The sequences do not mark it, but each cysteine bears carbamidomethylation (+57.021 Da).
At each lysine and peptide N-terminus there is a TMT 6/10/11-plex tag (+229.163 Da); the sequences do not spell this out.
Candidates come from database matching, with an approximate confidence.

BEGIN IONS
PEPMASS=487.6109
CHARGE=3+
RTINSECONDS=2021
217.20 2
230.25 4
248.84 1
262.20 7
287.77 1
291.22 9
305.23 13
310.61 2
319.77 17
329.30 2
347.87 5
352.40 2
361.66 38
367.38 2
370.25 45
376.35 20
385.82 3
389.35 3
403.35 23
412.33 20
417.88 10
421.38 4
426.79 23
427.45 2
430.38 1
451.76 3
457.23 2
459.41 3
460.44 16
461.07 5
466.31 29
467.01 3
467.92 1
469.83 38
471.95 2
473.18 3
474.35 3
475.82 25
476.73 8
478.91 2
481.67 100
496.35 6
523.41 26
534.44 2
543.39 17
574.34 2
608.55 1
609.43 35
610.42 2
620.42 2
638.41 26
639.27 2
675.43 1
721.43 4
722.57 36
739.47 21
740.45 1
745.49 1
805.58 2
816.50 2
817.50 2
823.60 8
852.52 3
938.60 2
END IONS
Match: HEILTDM(ox)K
Match confidence: very high, 99%
Other candidates: none
Modified residues: oxidation on M7 | Matched intensity: 78% | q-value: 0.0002 | Organism: Homo sapiens | Neutral mass: 1459.811 Da
Labelled peaks:
376.35  y1+ +K
523.41  y2+ +M(ox)
262.20  y2++
638.41  y3+ +D
319.77  y3++
739.47  y4+ +T
370.25  y4++
852.52  y5+ +L
426.79  y5++
367.38  b1+ +H
496.35  b2+ +E
609.43  b3+ +I
305.23  b3++
722.57  b4+ +L
361.66  b4++
823.60  b5+ +T
412.33  b5++
938.60  b6+ +D
469.83  b6++
543.39  b7++ +M(ox)
721.43  y4-H2O+
417.88  y5-H2O++
474.35  y6-H2O++
403.35  b5-H2O++
534.44  b7-H2O++
481.67  precursor-H2O+++
610.42  b3+ isotope
639.27  y3+ isotope
740.45  y4+ isotope

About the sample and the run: The sample comes from Homo sapiens. The sample: run type: fraction series; strain: Jurkat; material: cells; health: T-cell acute lymphoblastic leukemia cell line; time: 4 hours; tmt channels: vehicle (DMSO) x3, ALV1 1 µM, ALV2 1 µM; fraction: 20. Proteins were proteolysed with trypsin. Tandem mass spectra were obtained on Orbitrap Fusion Lumos by means of CID fragmentation. Low-resolution MS/MS; allow 0.5 m/z on fragment masses.